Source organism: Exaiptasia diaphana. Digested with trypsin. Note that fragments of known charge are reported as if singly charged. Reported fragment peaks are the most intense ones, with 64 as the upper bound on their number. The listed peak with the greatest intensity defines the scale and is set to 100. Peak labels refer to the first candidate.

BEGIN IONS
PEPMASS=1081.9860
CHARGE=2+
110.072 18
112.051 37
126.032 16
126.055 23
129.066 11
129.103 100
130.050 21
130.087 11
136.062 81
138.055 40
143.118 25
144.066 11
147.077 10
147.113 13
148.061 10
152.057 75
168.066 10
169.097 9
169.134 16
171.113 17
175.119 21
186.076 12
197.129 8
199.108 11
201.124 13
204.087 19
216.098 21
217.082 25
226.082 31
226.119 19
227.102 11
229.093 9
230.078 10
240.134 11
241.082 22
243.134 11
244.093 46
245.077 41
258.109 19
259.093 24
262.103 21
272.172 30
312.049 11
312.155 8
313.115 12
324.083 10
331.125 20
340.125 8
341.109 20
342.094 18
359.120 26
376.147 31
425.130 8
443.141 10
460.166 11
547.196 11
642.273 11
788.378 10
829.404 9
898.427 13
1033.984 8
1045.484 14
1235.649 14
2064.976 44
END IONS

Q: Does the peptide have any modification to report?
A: No reportable modification.

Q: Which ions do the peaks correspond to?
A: 148.061 (y1 +E), 262.103 (y2 +N), 376.147 (y3 +N), 217.082 (b2 +TD), 331.125 (b3 +N), 460.166 (b4 +E), 547.196 (b5 +S), 788.378 (b7 +LK), 1045.484 (b9 +QE), 130.050 (y1-H2O), 244.093 (y2-H2O), 245.077 (y2-NH3), 359.120 (y3-NH3), 313.115 (b3-H2O), 443.141 (b4-NH3), 642.273 (b6-H2O), 898.427 (b8-H2O)

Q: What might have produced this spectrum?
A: TDNESLKQENESLGLENNE
Estimated confidence: 0.99

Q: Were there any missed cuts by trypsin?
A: 1 found, after K7.

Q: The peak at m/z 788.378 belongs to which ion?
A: The ion b7 accounts for m/z 788.378: the first 7 residues (TDNESLK), charge 1+.

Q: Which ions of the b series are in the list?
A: b2, b3, b4, b5, b7 and b9.

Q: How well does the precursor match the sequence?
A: The deviation from the calculated m/z of 1081.9878 is -1.7 ppm.